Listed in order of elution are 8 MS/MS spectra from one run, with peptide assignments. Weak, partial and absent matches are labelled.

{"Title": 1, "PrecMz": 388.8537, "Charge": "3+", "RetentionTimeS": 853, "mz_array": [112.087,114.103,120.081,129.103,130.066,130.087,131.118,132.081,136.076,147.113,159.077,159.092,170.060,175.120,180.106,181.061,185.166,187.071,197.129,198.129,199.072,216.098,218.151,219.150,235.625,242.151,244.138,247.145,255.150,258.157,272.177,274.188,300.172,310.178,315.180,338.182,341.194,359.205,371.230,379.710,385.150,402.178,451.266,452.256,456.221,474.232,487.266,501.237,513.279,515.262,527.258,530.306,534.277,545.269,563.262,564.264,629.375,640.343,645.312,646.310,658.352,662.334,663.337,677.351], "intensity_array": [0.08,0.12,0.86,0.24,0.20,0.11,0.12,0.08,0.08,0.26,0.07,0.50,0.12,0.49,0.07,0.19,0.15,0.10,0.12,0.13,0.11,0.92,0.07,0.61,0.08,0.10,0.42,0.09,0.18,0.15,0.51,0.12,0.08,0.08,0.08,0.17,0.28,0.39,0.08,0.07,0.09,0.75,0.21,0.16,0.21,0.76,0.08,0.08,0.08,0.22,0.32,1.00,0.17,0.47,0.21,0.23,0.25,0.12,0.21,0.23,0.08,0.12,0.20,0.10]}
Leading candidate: [Gln->pyro-Glu]-QIM[Oxidation]RYDSPR
P(correct): 70%
Could also be: none of these 30%
Labelled peaks:
474.23: y(4)
175.12: y(1)
359.21: y(3)
527.26: y(8)++
341.19: y(3)-H2O
456.22: y(4)-H2O
197.13: a(2)
136.08: imm. Y
112.09: imm. R-NH3
180.11: y(3)++

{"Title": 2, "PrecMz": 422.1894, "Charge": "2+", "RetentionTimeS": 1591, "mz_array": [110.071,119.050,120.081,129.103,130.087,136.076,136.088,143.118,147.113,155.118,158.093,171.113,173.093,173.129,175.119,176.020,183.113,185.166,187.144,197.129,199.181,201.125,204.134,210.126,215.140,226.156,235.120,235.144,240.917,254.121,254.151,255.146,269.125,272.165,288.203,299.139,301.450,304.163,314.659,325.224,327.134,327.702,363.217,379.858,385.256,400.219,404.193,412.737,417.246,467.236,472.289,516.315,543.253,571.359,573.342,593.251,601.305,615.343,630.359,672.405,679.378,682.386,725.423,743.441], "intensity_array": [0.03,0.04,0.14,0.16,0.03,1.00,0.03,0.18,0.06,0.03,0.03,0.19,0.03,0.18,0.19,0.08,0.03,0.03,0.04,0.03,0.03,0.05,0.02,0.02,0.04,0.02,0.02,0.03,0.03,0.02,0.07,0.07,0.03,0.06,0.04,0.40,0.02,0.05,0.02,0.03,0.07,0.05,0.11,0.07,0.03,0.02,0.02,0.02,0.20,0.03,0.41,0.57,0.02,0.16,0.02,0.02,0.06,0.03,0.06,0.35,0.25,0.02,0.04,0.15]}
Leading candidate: not identified
A peptide near this m/z would explain some peaks: VATVSLPR [z=2] - b(2) 171.11, y(1) 175.12, y(3) 385.26, y(4) 472.29, y(5) 571.36, y(6) 672.41, y(7) 743.44

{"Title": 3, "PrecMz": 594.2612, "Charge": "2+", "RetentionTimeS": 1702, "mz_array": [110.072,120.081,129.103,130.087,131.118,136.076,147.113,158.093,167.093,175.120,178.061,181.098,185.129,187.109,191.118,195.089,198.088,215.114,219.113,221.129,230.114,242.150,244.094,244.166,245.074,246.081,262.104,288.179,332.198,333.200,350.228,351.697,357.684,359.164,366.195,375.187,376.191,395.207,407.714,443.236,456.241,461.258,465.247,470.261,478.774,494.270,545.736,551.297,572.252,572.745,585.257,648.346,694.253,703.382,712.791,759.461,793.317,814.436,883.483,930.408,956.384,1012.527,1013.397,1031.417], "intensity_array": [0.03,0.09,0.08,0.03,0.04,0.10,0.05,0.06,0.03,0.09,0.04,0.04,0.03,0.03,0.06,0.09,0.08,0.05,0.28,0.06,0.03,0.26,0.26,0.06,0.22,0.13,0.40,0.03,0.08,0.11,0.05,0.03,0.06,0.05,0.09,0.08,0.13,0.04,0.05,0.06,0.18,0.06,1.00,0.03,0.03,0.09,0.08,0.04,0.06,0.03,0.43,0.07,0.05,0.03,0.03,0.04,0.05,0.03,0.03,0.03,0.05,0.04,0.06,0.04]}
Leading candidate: no reliable match

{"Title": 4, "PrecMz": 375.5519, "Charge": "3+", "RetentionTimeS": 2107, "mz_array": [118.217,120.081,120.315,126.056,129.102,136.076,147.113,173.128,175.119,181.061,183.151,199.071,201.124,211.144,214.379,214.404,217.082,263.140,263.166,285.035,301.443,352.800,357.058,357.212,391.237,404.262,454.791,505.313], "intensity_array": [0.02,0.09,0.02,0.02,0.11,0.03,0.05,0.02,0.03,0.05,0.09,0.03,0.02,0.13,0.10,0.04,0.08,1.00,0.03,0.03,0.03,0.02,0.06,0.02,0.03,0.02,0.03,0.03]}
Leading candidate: unknown

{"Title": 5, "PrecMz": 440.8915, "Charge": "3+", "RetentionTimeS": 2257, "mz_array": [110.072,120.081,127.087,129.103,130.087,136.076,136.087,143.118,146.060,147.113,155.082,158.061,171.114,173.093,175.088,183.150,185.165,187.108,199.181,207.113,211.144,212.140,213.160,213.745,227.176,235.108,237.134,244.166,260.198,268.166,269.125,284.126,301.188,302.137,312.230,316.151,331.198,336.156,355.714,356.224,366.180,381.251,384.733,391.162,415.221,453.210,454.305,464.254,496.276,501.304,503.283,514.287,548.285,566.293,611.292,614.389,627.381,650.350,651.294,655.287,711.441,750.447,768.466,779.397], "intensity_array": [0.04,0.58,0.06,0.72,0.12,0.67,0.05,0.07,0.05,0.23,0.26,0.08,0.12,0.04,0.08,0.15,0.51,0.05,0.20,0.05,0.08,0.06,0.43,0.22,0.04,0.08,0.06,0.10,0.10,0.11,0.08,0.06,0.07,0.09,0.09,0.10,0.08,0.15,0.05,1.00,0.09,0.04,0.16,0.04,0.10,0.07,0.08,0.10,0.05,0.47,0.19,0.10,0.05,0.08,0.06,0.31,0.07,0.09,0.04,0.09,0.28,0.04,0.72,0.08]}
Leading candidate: not identified

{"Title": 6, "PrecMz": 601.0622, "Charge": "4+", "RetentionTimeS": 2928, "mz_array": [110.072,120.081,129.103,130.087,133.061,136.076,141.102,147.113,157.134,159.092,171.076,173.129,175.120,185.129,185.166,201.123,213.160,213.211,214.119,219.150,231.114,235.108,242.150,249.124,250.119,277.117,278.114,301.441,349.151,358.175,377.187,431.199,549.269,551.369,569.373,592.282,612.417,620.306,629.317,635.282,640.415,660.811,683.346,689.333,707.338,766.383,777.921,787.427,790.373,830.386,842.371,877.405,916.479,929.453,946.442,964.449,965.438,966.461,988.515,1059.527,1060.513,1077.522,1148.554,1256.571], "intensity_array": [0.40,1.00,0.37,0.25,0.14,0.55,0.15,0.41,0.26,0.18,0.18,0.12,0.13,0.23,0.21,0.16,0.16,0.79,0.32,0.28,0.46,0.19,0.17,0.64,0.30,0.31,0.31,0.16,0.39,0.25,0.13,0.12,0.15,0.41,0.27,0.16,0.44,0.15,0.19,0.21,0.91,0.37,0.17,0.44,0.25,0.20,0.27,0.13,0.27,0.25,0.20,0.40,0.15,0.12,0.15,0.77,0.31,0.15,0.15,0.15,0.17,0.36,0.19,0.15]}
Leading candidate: not identified

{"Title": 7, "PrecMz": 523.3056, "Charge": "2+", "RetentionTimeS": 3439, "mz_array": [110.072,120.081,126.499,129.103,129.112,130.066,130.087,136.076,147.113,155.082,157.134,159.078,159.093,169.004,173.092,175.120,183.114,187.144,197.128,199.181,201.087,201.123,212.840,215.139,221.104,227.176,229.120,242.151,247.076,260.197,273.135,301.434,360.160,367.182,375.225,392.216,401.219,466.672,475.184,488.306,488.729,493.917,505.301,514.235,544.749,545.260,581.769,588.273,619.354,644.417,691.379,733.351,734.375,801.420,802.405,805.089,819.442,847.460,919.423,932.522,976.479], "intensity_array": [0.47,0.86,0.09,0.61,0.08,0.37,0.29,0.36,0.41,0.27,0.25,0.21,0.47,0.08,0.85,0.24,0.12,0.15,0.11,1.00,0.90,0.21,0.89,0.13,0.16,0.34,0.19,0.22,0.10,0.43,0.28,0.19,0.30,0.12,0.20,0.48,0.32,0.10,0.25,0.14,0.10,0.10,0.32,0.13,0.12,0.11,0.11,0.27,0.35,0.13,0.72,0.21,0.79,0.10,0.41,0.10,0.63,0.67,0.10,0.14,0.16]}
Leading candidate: LLQWITSGK
P(correct): 98%
Modifications: none
Monoisotopic mass: 1044.5968 Da
Backbone bonds with an ion: 6 of 8
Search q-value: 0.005
Labelled peaks:
199.18: a(2)
691.38: y(6)
819.44: y(7)
129.10: y(1)-H2O
392.22: y(4)
159.09: imm. W
147.11: y(1)
802.41: y(7)-NH3
227.18: b(2)
505.30: y(5)
401.22: y(7)-H2O++
130.09: y(1)-NH3
932.52: y(8)
801.42: y(7)-H2O

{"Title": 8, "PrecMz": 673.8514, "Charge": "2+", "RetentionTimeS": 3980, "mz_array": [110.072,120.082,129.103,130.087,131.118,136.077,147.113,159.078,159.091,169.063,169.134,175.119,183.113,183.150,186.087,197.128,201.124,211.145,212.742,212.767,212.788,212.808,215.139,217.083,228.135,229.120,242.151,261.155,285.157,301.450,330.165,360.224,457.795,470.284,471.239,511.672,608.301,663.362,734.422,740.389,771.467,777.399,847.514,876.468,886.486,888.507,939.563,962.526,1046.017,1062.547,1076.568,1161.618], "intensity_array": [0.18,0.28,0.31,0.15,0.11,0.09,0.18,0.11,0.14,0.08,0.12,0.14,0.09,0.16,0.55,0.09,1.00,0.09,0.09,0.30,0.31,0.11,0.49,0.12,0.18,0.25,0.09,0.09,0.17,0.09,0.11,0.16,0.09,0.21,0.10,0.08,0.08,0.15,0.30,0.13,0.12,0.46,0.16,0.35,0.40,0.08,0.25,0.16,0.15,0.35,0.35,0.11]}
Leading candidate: GQVWVNGFNLGR
P(correct): 95%
Modifications: none
Monoisotopic mass: 1345.6891 Da
Backbone bonds with an ion: 6 of 11
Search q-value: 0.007
Labelled peaks:
186.09: b(2)
777.40: y(7)
1062.55: y(9)
876.47: y(8)
120.08: imm. F
285.16: b(3)
663.36: y(6)
159.09: imm. W
175.12: y(1)
1161.62: y(10)
471.24: b(4)
169.06: b(2)-NH3

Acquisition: Taxon: Danio rerio. Label-free proteomics of the zebrafish gastrointestinal tract to identify proteins underlying sexual dimorphism in digestion, absorption and drug metabolism. Experimental condition: material: gastrointestinal tract. The proteins underwent trypsin digestion. MS/MS on Q Exactive HF, fragmentation by HCD.